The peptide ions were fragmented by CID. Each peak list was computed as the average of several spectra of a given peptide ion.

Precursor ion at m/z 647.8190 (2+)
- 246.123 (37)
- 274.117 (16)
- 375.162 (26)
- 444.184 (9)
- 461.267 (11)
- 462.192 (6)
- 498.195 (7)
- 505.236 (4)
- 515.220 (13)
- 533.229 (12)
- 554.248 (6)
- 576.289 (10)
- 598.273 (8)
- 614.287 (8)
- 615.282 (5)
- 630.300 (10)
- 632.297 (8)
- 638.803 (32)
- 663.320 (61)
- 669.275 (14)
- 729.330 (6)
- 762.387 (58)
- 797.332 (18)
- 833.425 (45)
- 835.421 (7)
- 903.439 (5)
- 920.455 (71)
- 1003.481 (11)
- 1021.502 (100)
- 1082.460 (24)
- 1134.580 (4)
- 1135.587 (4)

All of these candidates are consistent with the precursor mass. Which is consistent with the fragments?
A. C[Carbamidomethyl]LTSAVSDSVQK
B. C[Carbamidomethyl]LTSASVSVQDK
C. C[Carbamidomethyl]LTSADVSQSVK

It is A, C[Carbamidomethyl]LTSAVSDSVQK. Matched b and y ions per candidate: 13 for A, 10 for B and 10 for C.

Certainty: 99%
Explained peaks:
  246.123 a2
  274.117 b2
  375.162 b3
  444.184 b4-H2O
  461.267 y4
  462.192 b4
  505.236 a5
  515.220 b5-H2O
  533.229 b5
  576.289 y5
  614.287 b6-H2O
  615.282 b6-H2O M+1
  632.297 b6
  638.803 parent-H2O^2
  663.320 y6
  762.387 y7
  833.425 y8
  903.439 y9-NH3
  920.455 y9
  1003.481 y10-H2O
  1021.502 y10
  1134.580 y11
  1135.587 y11 M+1